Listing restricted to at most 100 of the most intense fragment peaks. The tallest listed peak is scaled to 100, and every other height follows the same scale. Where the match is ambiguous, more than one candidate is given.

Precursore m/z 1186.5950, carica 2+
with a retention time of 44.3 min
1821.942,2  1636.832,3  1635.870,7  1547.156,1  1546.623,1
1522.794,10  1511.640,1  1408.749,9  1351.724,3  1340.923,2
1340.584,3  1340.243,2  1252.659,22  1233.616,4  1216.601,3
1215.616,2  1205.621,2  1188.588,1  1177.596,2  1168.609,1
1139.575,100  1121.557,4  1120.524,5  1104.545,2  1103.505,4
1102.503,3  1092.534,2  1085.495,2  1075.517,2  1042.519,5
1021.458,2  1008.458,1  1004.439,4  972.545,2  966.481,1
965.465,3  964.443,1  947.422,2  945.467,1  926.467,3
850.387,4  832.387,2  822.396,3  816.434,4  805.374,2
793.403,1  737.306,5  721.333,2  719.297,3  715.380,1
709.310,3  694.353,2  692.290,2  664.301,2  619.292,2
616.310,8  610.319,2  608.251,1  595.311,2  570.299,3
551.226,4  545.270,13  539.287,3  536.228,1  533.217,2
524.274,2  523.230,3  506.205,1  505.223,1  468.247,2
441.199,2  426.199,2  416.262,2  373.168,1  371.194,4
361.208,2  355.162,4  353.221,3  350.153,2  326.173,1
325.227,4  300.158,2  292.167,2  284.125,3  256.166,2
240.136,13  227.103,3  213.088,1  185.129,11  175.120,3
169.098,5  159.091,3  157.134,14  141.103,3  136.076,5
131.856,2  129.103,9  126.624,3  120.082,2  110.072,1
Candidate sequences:
1) GGSYWWLNGVIPPETVAPGTDR (99%)
Modified residues: none | Share of listed intensity explained: 66% | From protein: 5'-nucleotidase SurE (surE, Q72A55) | Organism: Nitratidesulfovibrio vulgaris | Stretches of unproven order: G1-W5, P18-D21
Labelled peaks: y(1) 175.120 | y(5) 545.270 | y(6) 616.310 | y(7) 715.380 | y(8) 816.434 | y(9) 945.467 | y(10) 1042.519 | y(11) 1139.575 | y(11)++ 570.299 | y(12) 1252.659 | y(13) 1351.724 | y(14) 1408.749 | y(15) 1522.794 | y(16) 1635.870 | y(17) 1821.942 | b(5) 551.226 | b(6) 737.306 | b(7) 850.387 | b(8) 964.443 | b(9) 1021.458 | b(10) 1120.524 | b(11) 1233.616 | y(11)-H2O 1121.557 | b(5)-H2O 533.217 | b(6)-H2O 719.297 | b(7)-H2O 832.387 | b(8)-NH3 947.422 | b(9)-NH3 1004.439 | b(10)-H2O 1102.503 | b(10)-NH3 1103.505 | b(11)-H2O 1215.616 | b(11)-NH3 1216.601 | a(5) 523.230 | a(6) 709.310 | a(7) 822.396 | a(10) 1092.534 | a(11) 1205.621 | precursor-H2O++ 1177.596 | int AP-CO 141.103 | int AP 169.098 | int PE 227.103 | int YW 350.153 | int WW 373.168 | int PPETV 524.274 | int YWW 536.228 | int PPETVA 595.311 | immonium Y 136.076 | immonium W 159.091

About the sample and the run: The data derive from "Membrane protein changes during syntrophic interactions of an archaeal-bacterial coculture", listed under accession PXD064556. Species in the dataset: Nitratidesulfovibrio vulgaris str. Hildenborough and Methanococcus maripaludis S2. Recorded for this sample: material: whole cells; medium: CCMA medium, anaerobic, 37 °C; time: stationary phase. The proteins underwent trypsin digestion. The measurements used Orbitrap Exploris 480 as the mass spectrometer and HCD for fragmentation.